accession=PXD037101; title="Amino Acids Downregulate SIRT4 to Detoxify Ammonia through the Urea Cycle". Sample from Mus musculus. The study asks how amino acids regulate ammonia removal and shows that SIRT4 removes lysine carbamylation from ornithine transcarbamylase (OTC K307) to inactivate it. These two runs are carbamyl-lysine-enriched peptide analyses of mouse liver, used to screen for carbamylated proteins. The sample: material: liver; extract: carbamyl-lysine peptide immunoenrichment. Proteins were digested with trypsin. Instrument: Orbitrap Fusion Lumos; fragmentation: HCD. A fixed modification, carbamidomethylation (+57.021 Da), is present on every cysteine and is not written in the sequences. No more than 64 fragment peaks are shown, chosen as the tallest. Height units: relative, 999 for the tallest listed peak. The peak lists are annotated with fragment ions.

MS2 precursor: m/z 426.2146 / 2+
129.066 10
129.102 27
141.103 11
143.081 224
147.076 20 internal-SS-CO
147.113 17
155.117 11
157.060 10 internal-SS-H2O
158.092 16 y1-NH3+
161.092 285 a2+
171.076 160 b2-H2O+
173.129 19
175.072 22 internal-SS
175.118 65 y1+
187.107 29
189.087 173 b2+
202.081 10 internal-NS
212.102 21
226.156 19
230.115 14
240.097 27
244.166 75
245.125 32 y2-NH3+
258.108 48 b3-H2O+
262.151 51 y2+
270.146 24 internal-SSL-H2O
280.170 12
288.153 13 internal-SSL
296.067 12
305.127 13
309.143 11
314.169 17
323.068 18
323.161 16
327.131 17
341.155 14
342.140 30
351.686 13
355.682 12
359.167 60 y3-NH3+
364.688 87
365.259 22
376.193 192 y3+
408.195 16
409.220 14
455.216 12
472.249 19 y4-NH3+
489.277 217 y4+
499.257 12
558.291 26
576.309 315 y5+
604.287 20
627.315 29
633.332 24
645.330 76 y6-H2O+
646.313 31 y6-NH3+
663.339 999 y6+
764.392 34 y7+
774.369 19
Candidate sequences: {"STSSLNSR": "high"}
Modified residues: none; Chemical formula: C32H58N12O15; Theoretical neutral mass: 850.4145 Da; Precursor mass error: +0.2 ppm; Explained intensity: 75%; Backbone bonds with an ion: 7 of 7; Neutral mass: 850.415 Da